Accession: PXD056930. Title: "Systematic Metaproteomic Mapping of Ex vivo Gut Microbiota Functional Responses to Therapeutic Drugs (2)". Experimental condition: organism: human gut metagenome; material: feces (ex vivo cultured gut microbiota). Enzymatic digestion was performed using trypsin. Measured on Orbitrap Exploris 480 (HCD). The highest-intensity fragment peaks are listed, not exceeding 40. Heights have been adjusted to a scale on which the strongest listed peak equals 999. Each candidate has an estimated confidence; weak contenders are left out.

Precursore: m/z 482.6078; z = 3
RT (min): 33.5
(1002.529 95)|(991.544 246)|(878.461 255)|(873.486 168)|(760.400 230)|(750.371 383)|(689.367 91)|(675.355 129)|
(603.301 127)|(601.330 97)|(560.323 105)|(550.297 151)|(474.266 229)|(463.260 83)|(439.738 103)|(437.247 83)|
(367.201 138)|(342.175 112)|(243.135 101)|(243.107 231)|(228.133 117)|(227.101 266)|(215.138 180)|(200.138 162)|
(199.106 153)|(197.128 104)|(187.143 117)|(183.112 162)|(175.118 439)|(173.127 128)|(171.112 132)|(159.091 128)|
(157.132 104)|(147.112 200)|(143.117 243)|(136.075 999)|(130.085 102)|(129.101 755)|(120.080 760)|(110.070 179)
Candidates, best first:
* INQVLKFEGLER (confidence 0.99)
Molecular formula: C65H108N18O19 | Precursor error: -1.5 ppm | Explained intensity: 36% | Backbone bonds with an ion: 7 of 11 | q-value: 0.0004 | Observed mass: 1444.802 Da
Peak identities: 120.080 (immonium F), 175.118 (y1), 750.371 (y6), 878.461 (y7), 991.544 (y8), 474.266 (y4), 200.138 (a2), 603.301 (y5), 228.133 (b2), 342.175 (int(NQV)), 439.738 (y7++), 601.330 (y10-NH3++), 437.247 (b4-H2O)